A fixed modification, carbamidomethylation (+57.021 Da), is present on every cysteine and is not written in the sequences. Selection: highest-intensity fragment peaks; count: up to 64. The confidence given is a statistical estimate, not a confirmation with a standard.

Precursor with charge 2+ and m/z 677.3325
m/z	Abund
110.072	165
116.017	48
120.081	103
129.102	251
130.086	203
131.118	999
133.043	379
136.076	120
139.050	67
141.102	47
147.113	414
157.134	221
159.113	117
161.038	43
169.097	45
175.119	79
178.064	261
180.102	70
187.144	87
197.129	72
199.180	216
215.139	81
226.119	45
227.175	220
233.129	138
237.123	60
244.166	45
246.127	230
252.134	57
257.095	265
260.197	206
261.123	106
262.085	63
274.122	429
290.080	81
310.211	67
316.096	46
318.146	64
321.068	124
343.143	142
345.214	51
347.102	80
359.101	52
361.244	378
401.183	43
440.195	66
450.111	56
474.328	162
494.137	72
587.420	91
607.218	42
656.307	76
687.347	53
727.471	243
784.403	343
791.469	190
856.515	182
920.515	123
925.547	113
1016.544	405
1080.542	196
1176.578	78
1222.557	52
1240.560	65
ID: LCCEGM[Oxidation]LLTLK
ID confidence: secure, 99%
Modified residues: oxidation on M6
Monoisotopic mass: 1352.6502 Da
Share of listed intensity explained: 45%
Neutral mass: 1352.650 Da
Order not shown by the fragments: L1-C2, G5-L7
Labelled peaks: 129.102: y_1-H2O; 130.086: y_1-NH3; 133.043: immonium C(cam); 147.113: y_1; 246.127: a_2; 260.197: y_2; 274.122: b_2; 318.146: internal GM[Oxidation]L; 347.102: internal CEG; 361.244: y_3; 450.111: internal CCE; 474.328: y_4; 494.137: internal CEGM[Oxidation]; 727.471: y_7-CH4SO; 791.469: y_7; 856.515: y_8-CH4SO; 920.515: y_8; 1016.544: y_9-CH4SO; 1080.542: y_9; 1176.578: y_10-CH4SO; 1222.557: y_10-H2O

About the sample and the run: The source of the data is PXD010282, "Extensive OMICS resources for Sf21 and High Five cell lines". Organisms in this study: Spodoptera frugiperda and Trichoplusia ni. The sample: strain: Sf21; material: cells; extract: tryptic peptides, high pH reversed-phase prefractionated; method: MaxQuant Andromeda peak list, HCD FTMS. Cleaved with trypsin. Multiply charged fragments may be listed at their singly charged m/z, since the data were charge-deconvoluted.